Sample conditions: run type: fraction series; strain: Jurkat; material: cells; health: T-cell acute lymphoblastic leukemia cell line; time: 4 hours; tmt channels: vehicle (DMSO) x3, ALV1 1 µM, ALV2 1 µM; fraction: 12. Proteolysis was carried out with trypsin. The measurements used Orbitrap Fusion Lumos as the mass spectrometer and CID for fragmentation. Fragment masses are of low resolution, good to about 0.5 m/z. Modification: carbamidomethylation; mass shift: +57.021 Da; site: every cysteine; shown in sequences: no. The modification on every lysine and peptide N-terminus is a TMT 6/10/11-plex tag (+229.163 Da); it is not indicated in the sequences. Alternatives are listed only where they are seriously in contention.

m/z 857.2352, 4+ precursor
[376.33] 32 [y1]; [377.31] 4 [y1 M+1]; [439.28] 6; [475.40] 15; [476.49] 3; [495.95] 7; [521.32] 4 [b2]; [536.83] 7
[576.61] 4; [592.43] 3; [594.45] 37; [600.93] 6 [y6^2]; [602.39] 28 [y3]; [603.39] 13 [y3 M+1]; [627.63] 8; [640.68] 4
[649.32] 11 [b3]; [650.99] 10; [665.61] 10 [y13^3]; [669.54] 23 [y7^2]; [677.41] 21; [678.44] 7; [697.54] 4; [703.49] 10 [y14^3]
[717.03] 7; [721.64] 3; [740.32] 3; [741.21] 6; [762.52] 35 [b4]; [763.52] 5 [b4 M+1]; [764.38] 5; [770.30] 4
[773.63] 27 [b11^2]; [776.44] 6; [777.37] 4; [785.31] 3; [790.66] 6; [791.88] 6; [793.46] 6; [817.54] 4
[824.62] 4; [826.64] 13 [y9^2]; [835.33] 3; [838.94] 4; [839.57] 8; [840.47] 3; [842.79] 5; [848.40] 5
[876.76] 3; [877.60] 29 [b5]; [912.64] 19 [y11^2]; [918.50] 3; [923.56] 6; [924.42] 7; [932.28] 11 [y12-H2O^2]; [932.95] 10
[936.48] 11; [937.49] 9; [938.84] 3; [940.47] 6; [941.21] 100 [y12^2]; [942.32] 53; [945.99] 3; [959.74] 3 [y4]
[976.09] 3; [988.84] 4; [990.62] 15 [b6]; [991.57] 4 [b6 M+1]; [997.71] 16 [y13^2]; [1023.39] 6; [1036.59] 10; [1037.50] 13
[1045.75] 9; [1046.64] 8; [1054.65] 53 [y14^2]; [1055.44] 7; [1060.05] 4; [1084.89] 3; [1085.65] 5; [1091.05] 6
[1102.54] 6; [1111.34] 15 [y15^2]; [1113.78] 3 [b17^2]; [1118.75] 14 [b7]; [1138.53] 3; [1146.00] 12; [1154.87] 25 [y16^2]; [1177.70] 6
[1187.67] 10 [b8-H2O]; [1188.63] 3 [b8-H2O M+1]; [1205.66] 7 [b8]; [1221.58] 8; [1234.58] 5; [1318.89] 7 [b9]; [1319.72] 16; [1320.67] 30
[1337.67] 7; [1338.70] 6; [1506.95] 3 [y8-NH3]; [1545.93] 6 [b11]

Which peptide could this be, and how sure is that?
QYQIDLQSINIGTAQWHQLKPEK, near certain

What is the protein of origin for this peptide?
Intermembrane lipid transfer protein VPS13B (VPS13B, Q7Z7G8), residues 1626 to 1648.

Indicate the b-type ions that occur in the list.
b2, b3, b4, b5, b6, b7, b8, b9, b11 and b17.